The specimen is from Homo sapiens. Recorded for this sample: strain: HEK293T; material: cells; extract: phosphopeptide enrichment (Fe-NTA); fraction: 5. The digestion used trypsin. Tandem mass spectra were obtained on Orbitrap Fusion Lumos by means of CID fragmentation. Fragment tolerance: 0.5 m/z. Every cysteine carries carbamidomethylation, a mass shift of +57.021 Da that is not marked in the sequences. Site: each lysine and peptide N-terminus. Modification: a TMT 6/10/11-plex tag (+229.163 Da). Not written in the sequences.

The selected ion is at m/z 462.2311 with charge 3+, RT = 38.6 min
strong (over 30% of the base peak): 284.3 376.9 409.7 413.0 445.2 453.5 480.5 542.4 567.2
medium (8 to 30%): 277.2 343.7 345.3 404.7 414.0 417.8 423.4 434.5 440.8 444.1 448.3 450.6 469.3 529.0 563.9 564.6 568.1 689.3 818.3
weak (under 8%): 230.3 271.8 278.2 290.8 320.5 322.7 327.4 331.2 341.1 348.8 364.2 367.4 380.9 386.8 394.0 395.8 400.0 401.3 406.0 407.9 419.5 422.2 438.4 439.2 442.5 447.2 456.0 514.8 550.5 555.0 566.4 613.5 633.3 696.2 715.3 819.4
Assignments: 567.2 is y4 | 284.3 is y4 2+ | 696.2 is y5 | 348.8 is y5 2+ | 422.2 is y6 2+ | 689.3 is b4 | 345.3 is b4 2+ | 818.3 is b5 | 409.7 is b5 2+ | 469.3 is y4-H3PO4 | 568.1 is y4 iso1 | 819.4 is b5 iso1
ID: LAQFEPS[+79.9663]QR
ID confidence: very strong
Modified residues: phosphorylation on S7 | Share of listed intensity explained: 35% | Bond coverage: 3 of 8 | Protein: ATP-dependent RNA helicase A (DHX9, Q08211) | Position in protein: 315-323 | Precursor neutral mass: 1383.671 Da | Stretches of unproven order: L1-Q3, P6-R9